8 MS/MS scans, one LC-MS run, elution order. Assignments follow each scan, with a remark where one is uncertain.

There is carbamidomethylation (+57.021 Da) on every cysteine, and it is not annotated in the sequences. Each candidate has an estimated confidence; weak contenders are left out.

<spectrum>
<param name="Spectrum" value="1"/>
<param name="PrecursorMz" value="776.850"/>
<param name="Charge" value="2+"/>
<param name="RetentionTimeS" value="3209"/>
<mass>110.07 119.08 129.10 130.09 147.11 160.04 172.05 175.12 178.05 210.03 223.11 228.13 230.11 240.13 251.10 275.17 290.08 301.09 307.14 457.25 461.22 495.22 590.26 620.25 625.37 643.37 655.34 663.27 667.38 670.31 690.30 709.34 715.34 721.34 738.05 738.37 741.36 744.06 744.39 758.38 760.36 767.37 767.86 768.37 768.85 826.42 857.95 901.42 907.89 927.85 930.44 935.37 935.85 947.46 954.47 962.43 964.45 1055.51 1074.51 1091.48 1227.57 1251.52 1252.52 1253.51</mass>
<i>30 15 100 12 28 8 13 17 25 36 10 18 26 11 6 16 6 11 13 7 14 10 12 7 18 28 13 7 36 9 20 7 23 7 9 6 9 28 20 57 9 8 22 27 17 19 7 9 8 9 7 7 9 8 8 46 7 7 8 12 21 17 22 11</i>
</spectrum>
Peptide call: ATKCEPSPWTSCK selected as M+1 - confident
Modified residues: only the fixed ones; Formula: C65H102N18O22S2; Matched intensity: 28%; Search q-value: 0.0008; Protein: Keratin, type I cytoskeletal 39 (KRT39, Q6A163); Protein positions: 413-425; Order taken from the database: A1-T2, P6-W9, T10-S11
Ions assigned: y1-H2O (129.10) | y1-NH3 (130.09) | y1 (147.11) | y2 (307.14) | b4 (461.22) | y4 (495.22) | b5 (590.26) | y11²⁺ (690.30) | y8 (962.43) | y9 (1091.48) | y10 (1251.52) | y10 13C (1252.52)

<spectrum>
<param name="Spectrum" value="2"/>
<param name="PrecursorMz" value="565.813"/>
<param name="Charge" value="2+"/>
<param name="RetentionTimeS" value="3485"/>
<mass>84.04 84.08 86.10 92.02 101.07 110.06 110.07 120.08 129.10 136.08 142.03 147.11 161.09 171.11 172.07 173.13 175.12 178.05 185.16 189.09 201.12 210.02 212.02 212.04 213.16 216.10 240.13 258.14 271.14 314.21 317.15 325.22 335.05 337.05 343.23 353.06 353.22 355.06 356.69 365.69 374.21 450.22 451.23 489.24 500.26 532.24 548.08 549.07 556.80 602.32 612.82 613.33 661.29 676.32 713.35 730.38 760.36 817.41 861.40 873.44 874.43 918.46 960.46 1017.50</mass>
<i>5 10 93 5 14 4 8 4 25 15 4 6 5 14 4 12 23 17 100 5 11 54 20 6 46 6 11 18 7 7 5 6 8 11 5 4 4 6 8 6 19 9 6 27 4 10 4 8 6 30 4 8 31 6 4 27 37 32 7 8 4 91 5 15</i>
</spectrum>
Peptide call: LVTSQIDAQR - confident
Modified residues: none; Formula: C47H83N15O17; Matched intensity: 56%; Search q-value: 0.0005; Protein: THO complex subunit 4 (ALYREF, Q86V81); Protein positions: 180-189; Order taken from the database: L1-V2, A8-Q9
Ions assigned: immonium Q-NH3 (84.04) | immonium L/I (86.10) | immonium Q (101.07) | int TS-CO (161.09) | int VT-CO (173.13) | y1 (175.12) | a2 (185.16) | int TS (189.09) | int VT (201.12) | b2 (213.16) | int SQ (216.10) | b3 (314.21) | int TSQ (317.15) | y6-H2O²⁺ (356.69) | y3 (374.21) | y4 (489.24) | y9-H2O²⁺ (500.26) | y5 (602.32) | y6-NH3 (713.35) | y6 (730.38) | y7 (817.41) | y8 (918.46)

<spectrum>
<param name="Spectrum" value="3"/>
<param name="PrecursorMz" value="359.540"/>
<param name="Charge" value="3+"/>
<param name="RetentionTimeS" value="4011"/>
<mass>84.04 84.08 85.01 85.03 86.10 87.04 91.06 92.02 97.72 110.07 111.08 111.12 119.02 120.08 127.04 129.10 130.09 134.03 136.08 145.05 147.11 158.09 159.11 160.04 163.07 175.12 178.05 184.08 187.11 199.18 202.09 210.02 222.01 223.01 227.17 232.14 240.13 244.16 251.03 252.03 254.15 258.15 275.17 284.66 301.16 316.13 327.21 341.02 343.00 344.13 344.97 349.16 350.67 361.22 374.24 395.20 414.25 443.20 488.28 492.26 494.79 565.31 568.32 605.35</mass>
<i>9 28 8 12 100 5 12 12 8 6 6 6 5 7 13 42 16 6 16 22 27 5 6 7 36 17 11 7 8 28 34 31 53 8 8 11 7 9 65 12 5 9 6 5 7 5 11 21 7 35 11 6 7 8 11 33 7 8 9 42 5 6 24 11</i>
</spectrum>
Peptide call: SGRIPGIYGR selected as M+1 - confident
Modified residues: none; Formula: C47H78N16O13; Matched intensity: 23%; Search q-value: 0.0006; Order taken from the database: G2-R3
Ions assigned: immonium L/I (86.10) | immonium Y (136.08) | y1-NH3 (158.09) | y1 (175.12) | y2 (232.14) | b6²⁺ (284.66) | b3 (301.16) | y3 (395.20) | b4 (414.25) | y9²⁺ (494.79) | y5 (565.31) | b6 (568.32)

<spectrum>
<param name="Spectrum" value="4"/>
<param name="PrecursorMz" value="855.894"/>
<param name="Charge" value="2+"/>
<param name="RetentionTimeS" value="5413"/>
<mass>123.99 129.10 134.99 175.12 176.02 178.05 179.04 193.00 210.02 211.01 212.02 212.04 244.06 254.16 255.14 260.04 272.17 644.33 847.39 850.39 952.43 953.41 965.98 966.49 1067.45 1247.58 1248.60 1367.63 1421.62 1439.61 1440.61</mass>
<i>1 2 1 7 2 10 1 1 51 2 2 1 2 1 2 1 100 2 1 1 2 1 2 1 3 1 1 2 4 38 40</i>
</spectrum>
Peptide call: unidentified

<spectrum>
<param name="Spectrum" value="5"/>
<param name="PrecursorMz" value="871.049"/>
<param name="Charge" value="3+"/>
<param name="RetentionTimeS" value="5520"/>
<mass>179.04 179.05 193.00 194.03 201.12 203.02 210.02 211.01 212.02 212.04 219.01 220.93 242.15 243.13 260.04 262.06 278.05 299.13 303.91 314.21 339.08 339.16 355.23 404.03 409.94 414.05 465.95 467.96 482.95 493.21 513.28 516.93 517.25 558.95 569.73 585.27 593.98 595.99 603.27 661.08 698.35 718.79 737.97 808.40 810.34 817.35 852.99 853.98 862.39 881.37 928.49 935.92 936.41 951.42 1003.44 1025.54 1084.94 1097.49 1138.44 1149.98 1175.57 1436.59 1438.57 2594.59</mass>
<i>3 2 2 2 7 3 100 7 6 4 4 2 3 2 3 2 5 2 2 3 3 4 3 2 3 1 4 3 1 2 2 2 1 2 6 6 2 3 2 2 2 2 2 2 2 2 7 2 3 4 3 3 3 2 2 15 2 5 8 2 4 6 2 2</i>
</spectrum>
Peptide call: SLLESEDCKLPSNPCATTN[+0.9840]ACDK - fairly confident
Modified residues: deamidation on N19; Formula: C104H171N29O43S3; Matched intensity: 15%; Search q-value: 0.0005; Protein: Keratin, type I cuticular Ha3-I (KRT33A, O76009); Protein positions: 358-380; Order taken from the database: S1-L2, S5-L10, P11-N13, P14-C15, T17-N19, A20-K23
Ions assigned: b2 (201.12) | b3 (314.21) | y4 (493.21) | y10²⁺ (569.73) | y13²⁺ (718.79) | y7 (810.34) | y8 (881.37) | y19²⁺ (1084.94) | y10 (1138.44) | b10 (1175.57) | y13 (1436.59)

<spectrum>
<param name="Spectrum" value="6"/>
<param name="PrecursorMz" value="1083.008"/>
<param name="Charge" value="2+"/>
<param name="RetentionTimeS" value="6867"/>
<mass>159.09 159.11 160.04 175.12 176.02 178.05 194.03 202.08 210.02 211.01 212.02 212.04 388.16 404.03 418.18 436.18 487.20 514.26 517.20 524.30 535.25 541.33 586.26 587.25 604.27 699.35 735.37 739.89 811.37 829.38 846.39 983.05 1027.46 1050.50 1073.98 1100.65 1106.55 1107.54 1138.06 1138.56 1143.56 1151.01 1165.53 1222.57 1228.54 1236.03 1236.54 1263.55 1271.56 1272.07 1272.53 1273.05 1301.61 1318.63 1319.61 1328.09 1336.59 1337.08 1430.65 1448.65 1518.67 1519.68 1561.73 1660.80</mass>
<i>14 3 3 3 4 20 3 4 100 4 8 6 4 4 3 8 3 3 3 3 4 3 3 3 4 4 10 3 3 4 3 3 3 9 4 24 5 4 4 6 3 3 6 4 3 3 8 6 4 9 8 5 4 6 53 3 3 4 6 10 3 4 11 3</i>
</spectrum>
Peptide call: MTANSVLEPGN[+0.9840]SEVSLVCEK - confident
Modified residues: deamidation on N11; Formula: C89H149N23O35S2; Matched intensity: 32%; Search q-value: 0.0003; Protein: RNA-binding protein RO60 (RO60, P10155); Protein positions: 288-307; Order taken from the database: M1-N4, S12-V14, S15-L16, C18-K20
Ions assigned: b4 (418.18) | y3 (436.18) | b5-H2O (487.20) | y4 (535.25) | b6-H2O (586.26) | b6-NH3 (587.25) | b6 (604.27) | b7-H2O (699.35) | y6 (735.37) | b8-NH3 (829.38) | b8 (846.39) | y9 (1050.50) | y10 (1165.53) | y11 (1222.57) | y12-H2O (1301.61) | y12 (1319.61) | b14 (1430.65) | y13 (1448.65) | y14 (1561.73) | y15 (1660.80)

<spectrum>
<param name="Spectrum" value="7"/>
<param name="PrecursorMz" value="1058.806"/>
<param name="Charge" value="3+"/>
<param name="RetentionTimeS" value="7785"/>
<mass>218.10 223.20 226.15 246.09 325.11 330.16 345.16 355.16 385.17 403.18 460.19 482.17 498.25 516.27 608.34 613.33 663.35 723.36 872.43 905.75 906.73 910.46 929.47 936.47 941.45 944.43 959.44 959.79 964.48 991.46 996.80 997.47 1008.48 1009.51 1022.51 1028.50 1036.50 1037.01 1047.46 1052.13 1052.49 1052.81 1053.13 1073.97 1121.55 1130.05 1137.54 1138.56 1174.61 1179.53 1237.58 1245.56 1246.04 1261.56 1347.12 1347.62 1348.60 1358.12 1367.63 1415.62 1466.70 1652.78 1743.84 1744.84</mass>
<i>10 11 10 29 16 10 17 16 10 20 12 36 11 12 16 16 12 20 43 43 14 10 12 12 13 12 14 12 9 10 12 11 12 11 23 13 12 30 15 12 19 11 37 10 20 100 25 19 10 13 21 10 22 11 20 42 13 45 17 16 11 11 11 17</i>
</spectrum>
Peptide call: NMVDPKDIDDDLEGEVTEECGKFGAVNR with a sodium ion in place of a proton (+21.982 Da) (unlocalised) - tentative
Ions assigned: a2 (218.10) | b2 (246.09) | int EVT (330.16) | b3 (345.16) | b4 (460.19) | y6 (663.35) | y9-NH3 (991.46) | p-H2O³⁺ (1052.81) | p-NH3³⁺ (1053.13) | y19²⁺ (1073.97) | y10 (1137.54) | y21-NH3²⁺ (1179.53) | y24²⁺ (1358.12) | y12 (1367.63) | y25²⁺ (1415.62) | y13 (1466.70) | y15 (1652.78)

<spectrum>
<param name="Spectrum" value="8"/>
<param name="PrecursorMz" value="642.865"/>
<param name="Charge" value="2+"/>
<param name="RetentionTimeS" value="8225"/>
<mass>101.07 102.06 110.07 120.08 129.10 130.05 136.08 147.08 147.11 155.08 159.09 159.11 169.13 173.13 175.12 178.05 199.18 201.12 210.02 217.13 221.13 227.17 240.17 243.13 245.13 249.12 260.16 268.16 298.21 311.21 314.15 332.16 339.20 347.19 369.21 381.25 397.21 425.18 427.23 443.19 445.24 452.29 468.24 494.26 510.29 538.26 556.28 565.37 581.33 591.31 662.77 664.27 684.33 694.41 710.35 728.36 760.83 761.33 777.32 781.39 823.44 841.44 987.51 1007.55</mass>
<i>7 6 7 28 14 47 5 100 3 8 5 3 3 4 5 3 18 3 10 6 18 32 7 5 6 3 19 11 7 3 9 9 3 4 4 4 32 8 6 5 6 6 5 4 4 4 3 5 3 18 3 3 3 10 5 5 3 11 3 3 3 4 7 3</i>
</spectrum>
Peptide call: ILAPGIEPFSLQ - confident
Modified residues: none; Formula: C61H97N13O17; Matched intensity: 70%; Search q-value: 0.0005; Order taken from the database: P4-G5
Ions assigned: immonium Q (101.07) | immonium E (102.06) | immonium F (120.08) | y1-NH3 (130.05) | y1 (147.08) | int PG (155.08) | int SL-CO (173.13) | a2 (199.18) | int SL (201.12) | int PF-CO (217.13) | b2 (227.17) | y2-NH3 (243.13) | int PF (245.13) | y2 (260.16) | int PGI (268.16) | b3 (298.21) | int PFS-H2O (314.15) | int PFS (332.16) | int LAPG (339.20) | y3 (347.19) | int PGIE (397.21) | int PFSL (445.24) | b5 (452.29) | y4 (494.26) | b6 (565.37) | y5 (591.31) | b7 (694.41) | y9 (987.51) | b10-H2O (1007.55)

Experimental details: The study covers Homo sapiens and Mus musculus. enzyme=trypsin. The spectra were recorded on Q Exactive.